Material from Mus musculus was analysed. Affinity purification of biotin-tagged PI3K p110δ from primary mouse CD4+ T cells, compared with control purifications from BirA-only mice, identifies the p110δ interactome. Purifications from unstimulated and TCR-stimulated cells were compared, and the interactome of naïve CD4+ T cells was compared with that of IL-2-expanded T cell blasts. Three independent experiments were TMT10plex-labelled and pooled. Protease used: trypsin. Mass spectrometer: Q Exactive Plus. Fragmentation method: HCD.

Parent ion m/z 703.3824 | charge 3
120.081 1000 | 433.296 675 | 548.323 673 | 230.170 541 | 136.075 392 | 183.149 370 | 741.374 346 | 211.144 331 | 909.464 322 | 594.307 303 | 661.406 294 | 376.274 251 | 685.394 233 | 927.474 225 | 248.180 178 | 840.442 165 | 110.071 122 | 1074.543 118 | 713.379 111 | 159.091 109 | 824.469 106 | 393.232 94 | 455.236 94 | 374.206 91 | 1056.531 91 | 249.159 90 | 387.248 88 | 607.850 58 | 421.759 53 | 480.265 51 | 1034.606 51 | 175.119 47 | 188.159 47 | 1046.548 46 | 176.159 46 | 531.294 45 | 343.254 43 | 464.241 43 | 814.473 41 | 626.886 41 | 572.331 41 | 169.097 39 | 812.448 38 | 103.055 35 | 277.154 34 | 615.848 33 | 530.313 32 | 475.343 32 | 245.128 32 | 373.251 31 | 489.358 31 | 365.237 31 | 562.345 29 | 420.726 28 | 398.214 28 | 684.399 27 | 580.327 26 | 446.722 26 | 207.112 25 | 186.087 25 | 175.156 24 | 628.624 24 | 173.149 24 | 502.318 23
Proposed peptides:
1) (tmt)-YSNFVSFPLYLN(deam)GK(tmt)	99%
Modifications: a TMT 6/10/11-plex tag on the N-terminus, deamidation on N12 and a TMT 6/10/11-plex tag on K14; Precursor error: -6.7 ppm; Bonds covered: 12 of 13; From protein: Heat shock protein 75 kDa, mitochondrial (Trap1, Q9CQN1); Location: 279-292; Precursor neutral mass: 2107.125 Da
Matched peaks:
y1	376.27
y2	433.30
y3	548.32
y4	661.41
y5	824.47
y7	1034.61
b1	393.23
b2	480.27
b3	594.31
b4	741.37
b5	840.44
b6	927.47
b7	1074.54
y3-H2O	530.31
y3-NH3	531.29
b6-H2O	909.46
b7-H2O	1056.53
a1	365.24
a4	713.38
a5	812.45
a7	1046.55
int PL-CO	183.15
int PL	211.14
int FP	245.13
int LY-CO	249.16
int LY	277.15
int PLY	374.21
imm(F)	120.08
imm(Y)	136.08
whole tag	230.17